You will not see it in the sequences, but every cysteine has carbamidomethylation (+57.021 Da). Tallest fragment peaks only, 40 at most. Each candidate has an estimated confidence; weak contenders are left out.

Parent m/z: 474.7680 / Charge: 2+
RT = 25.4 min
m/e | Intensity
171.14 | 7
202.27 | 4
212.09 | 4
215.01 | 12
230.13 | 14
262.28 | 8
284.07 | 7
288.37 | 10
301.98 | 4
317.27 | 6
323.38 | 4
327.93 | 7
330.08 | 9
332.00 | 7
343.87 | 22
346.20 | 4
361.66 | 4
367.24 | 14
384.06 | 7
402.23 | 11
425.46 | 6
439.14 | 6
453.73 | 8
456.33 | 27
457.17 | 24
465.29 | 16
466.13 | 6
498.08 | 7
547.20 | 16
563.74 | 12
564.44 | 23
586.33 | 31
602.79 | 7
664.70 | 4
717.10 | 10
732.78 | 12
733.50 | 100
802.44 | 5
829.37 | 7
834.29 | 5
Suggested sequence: GLNVYGGIR
How sure: 98%
PTMs: none | Theoretical neutral mass: 947.5189 Da | Mass error: +2.7 ppm | Cleavages seen: 4 of 8 | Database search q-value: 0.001 | Protein match: Formate acetyltransferase (C8U37_10680, A0A2T5IM95) | Organism: Trichococcus patagoniensis | Measured neutral mass: 947.521 Da | Order not shown by the fragments: G1-L2, N3-V4, I8-R9
Fragment ions: b2 = 171.14, y2 = 288.37, b4-NH3 = 367.24, b4 = 384.06, y4 = 402.23, b5 = 547.20, b6-H2O = 586.33

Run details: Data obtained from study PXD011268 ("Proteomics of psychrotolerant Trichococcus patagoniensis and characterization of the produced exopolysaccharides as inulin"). Biological source: Trichococcus patagoniensis. Recorded for this sample: strain: DSM 18806T; material: cells; treatment: growth at 30 °C; extract: French press lysate, in-gel tryptic digest; fraction: gel slice b. Protein cleavage by trypsin. Fragment spectra were generated by CID and measured on LTQ Orbitrap. Fragments were measured at unit resolution, so match them within 0.5 m/z.